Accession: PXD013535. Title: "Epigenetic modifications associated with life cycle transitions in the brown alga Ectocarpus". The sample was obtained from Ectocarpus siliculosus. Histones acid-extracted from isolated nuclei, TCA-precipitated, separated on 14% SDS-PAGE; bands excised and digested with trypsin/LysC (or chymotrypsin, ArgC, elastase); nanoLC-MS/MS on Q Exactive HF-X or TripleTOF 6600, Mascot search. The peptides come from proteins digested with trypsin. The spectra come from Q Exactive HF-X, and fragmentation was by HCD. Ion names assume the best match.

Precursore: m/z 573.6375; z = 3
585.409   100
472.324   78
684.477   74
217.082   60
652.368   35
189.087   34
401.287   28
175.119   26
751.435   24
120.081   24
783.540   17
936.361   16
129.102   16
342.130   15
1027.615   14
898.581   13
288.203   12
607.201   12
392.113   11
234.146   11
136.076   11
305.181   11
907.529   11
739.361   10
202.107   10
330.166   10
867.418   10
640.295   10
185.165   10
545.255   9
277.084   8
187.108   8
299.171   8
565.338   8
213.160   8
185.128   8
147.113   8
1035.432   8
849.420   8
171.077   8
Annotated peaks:
175.119  y1
288.203  y2
401.287  y3
472.324  y4
585.409  y5
684.477  y6
783.540  y7
1027.615  y9
217.082  b2
330.166  b3
545.255  b6
936.361  b9
1035.432  b10
189.087  a2
185.128  LA internal
185.165  VL-CO internal
213.160  VL internal
277.084  M(+15.99)E internal
392.113  M(+15.99)ED internal
Proposed peptide: SELSGAM(+15.99)EDVVLALIR (confident)
Modifications: oxidation on M7; Chemical formula: C73H127N19O26S; Intensity explained: 66%; Bond coverage: 11 of 15; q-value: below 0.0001; Neutral mass: 1717.891 Da; Order not fixed by the main ion series: S1-E2, S4-A6, E8-D9